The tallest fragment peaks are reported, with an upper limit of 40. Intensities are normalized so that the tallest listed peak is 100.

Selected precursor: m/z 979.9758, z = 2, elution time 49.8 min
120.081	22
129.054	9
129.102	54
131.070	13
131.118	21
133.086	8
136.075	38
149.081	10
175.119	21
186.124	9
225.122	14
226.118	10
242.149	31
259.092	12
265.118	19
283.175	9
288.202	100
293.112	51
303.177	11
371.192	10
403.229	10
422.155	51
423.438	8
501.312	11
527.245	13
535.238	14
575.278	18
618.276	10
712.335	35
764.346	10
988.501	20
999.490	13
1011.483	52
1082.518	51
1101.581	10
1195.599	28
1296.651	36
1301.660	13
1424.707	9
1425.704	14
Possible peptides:
  YEELQTLAGK(+114.03)HGDDLR: 90%
PTMs: glutarylation on K10
Formula: C84H131N23O31
Error: -0.6 ppm
Explained intensity: 68%
Protein match: Keratin, type II cytoskeletal 8 (Krt8, P11679)
Location: 292-307
Protein's organism: Mus musculus
Observed mass: 1957.937 Da
Residues whose order the peaks leave open: Y1-E2, G9-K10, G12-D13
Fragment assignments: imm(Y) at 136.075, y1 at 175.119, internal LQ at 242.149, internal EE at 259.092, a2 at 265.118, y2 at 288.202, b2 at 293.112, internal ELQ at 371.192, y3 at 403.229, b3 at 422.155, b4 at 535.238, y5 at 575.278, y6 at 712.335, b6 at 764.346, y8 at 1011.483, y9 at 1082.518, y10 at 1195.599, y11 at 1296.651, y12 at 1424.707, y12 13C at 1425.704

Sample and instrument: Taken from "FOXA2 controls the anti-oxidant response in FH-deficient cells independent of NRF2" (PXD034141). The material is from Mus musculus. Sample conditions: strain: Fh1fl/fl cell line; material: cells; genotype: wild type (Fh1 floxed); time: 48 hours culture; extract: RIME immunoprecipitation, on-bead tryptic digest. Digestion protease: trypsin. Instrument: Q Exactive HF (fragmentation by HCD).